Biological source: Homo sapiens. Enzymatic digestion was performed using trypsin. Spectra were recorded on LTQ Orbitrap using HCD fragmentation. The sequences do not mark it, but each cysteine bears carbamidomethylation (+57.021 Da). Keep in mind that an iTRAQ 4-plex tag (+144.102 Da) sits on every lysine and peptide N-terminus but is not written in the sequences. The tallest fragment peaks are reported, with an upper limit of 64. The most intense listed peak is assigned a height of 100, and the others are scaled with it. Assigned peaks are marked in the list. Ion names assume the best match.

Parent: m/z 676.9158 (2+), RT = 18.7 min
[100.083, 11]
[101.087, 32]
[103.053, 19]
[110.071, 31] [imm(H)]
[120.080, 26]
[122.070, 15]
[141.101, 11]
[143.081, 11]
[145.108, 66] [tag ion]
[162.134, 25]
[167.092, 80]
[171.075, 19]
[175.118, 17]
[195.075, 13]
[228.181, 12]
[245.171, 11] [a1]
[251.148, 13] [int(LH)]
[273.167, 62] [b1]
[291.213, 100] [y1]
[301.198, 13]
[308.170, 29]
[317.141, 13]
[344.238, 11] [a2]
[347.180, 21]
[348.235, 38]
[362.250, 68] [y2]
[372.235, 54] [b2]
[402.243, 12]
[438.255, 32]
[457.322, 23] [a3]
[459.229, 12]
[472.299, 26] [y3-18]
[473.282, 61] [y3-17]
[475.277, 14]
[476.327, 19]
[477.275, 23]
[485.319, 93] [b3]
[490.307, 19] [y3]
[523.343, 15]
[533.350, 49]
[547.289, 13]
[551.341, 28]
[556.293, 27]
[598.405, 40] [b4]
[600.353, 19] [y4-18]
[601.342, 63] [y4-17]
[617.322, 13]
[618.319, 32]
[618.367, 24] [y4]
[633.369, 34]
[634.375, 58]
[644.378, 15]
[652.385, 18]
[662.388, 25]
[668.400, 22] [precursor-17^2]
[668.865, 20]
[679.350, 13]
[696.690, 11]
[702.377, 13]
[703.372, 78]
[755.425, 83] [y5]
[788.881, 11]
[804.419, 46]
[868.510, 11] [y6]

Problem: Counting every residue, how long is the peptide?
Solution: 9 amino acid residues.

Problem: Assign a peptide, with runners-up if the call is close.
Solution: {"QVLLHQQAK": "99%"}

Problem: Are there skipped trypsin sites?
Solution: No, none.

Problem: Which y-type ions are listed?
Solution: y1, y2, y3, y4, y5 and y6.

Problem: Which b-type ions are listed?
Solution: b1, b2, b3 and b4.